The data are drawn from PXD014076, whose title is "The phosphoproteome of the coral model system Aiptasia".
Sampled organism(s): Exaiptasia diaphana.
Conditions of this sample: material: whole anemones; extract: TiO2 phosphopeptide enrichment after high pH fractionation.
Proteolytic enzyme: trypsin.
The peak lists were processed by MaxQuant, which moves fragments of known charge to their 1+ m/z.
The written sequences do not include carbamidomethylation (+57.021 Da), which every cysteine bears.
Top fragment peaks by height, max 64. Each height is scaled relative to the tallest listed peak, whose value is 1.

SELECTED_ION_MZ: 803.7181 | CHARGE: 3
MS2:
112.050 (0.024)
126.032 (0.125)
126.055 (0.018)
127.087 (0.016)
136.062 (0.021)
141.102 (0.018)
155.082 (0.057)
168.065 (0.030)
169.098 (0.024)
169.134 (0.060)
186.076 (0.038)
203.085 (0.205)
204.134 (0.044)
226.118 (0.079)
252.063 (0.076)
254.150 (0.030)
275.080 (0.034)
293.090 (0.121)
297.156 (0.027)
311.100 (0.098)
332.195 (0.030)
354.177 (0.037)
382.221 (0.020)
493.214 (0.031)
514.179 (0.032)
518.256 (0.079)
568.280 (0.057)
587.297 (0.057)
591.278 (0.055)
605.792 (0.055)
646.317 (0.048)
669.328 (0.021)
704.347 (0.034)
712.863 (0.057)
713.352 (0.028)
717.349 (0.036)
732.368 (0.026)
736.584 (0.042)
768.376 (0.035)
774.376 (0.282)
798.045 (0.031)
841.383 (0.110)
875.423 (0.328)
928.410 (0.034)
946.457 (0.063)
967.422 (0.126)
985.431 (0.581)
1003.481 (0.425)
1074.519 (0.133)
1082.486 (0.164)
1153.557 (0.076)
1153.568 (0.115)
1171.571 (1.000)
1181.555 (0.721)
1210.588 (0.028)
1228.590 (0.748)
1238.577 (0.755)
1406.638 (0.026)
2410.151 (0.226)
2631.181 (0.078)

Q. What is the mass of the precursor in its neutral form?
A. A neutral mass of 2408.132 Da follows from (m/z − 1.00728) × 3.

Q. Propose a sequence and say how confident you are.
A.
1. RGPAGETGDSGPVGPAGATGAQGEQGK 0.99

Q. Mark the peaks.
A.
| m/z | ion |
|---|---|
| 127.09 | internal GP-CO |
| 141.10 | internal PA-CO |
| 155.08 | internal GP |
| 169.10 | internal PA |
| 204.13 | y2 |
| 226.12 | internal GPA |
| 254.15 | internal GPV |
| 297.16 | internal PAGA |
| 332.20 | y3 |
| 382.22 | b4 |
| 493.21 | b11++ |
| 518.26 | y5 |
| 568.28 | b6 |
| 591.28 | b13++ |
| 605.79 | y14-H2O++ |
| 646.32 | y6 |
| 669.33 | b7 |
| 704.35 | y16-NH3++ |
| 712.86 | y16++ |
| 717.35 | y7 |
| 732.37 | y17-H2O++ |
| 774.38 | y8 |
| 798.05 | prec-NH3+++ |
| 841.38 | b9 |
| 875.42 | y9 |
| 928.41 | b10 |
| 946.46 | y10 |
| 967.42 | b11-H2O |
| 985.43 | b11 |
| 1003.48 | y11 |
| 1074.52 | y12 |
| 1082.49 | b12 |
| 1153.56 | y13-H2O |
| 1171.57 | y13 |
| 1181.56 | b13 |
| 1210.59 | y14-H2O |
| 1228.59 | y14 |
| 1238.58 | b14 |

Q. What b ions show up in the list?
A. b4, b6, b7, b9, b10, b11, b12, b13 and b14.